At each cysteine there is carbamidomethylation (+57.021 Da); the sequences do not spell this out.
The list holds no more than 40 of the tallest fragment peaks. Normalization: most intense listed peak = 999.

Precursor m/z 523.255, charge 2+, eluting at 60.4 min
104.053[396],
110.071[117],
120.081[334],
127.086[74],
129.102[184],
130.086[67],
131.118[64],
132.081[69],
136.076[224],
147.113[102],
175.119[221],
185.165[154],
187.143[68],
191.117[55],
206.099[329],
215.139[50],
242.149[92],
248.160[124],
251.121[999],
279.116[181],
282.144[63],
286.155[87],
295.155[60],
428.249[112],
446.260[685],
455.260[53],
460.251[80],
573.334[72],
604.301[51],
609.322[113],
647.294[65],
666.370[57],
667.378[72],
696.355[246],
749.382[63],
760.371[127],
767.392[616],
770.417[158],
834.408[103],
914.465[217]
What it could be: no reliable match
Precursor neutral mass: 1044.495 Da

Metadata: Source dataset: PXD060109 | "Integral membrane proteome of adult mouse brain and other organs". The sample under study is from Mus musculus. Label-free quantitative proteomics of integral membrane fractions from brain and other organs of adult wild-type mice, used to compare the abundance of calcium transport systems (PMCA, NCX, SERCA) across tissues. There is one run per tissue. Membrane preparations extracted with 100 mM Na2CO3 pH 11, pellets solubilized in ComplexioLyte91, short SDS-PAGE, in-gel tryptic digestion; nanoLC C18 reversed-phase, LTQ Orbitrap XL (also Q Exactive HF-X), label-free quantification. Sample details: genotype: wild type; material: lung; extract: integral membrane fraction (carbonate-extracted); time: adult. The sample was digested using trypsin.